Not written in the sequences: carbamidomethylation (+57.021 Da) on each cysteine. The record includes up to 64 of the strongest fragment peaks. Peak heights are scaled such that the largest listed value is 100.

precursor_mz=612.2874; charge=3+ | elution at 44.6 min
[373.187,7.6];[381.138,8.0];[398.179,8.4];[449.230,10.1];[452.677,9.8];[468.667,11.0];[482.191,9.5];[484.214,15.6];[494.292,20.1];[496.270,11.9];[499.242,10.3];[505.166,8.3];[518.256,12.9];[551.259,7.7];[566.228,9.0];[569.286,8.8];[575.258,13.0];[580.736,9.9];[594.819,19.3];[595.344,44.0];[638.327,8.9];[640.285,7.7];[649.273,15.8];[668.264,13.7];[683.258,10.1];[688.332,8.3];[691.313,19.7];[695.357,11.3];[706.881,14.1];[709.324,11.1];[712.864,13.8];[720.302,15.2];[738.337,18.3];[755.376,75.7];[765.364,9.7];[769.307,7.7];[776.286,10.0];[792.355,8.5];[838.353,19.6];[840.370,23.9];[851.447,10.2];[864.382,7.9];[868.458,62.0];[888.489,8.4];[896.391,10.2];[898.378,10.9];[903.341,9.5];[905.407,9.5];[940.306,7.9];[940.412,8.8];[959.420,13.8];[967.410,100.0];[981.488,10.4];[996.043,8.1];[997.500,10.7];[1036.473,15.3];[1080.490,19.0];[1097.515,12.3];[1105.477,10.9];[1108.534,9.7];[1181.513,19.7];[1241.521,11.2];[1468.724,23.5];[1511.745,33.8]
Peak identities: 484.214 b9++; 494.292 y4; 551.259 b5; 595.344 y5; 691.313 b7-H2O; 709.324 b7; 738.337 y6-NH3; 755.376 y6; 868.458 y7; 967.410 b9; 997.500 y8; 1080.490 b10; 1108.534 y9-H2O
Likeliest peptide: AVNHETGEELCTFSLK (90%)
Mods: only the fixed ones; Formula: C78H123N21O28S; Calculated mass: 1833.8567 Da; Error: -8.9 ppm; Explained intensity: 40%; Backbone bonds with an ion: 7 of 15; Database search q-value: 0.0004; Precursor neutral mass: 1833.840 Da

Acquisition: The protease used was trypsin. Recorded on timsTOF Pro.